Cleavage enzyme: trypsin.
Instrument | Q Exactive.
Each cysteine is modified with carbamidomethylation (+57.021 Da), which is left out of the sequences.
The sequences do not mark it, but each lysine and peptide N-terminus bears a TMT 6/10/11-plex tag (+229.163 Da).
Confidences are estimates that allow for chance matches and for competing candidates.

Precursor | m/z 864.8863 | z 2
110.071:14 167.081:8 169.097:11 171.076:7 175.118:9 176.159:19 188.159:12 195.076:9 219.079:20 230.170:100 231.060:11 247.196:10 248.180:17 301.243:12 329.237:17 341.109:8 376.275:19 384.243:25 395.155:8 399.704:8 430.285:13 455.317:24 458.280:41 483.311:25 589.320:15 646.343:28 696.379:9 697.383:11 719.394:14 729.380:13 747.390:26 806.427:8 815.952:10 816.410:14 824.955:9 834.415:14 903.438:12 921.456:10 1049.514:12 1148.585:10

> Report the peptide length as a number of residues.
Length: 14 residues.

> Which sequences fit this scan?
VEMGTSSQNDVDMS [99%]

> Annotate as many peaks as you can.
219.08 is y2-H2O+, 230.17 is tag ion, 301.24 is a1+, 329.24 is b1+, 430.29 is a2+, 458.28 is b2+, 589.32 is b3+, 646.34 is b4+, 719.39 is a5+, 729.38 is b5-H2O+, 747.39 is b5+, 806.43 is a6+, 816.41 is b6-H2O+, 834.42 is b6+, 903.44 is b7-H2O+, 921.46 is b7+, 1049.51 is b8+

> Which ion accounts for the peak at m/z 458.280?
That peak, m/z 458.280, is b2+: the first 2 residues (VE), charge 1+.

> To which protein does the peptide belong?
Translocon-associated protein subunit alpha (SSR1, P43307), residues 241 to 254.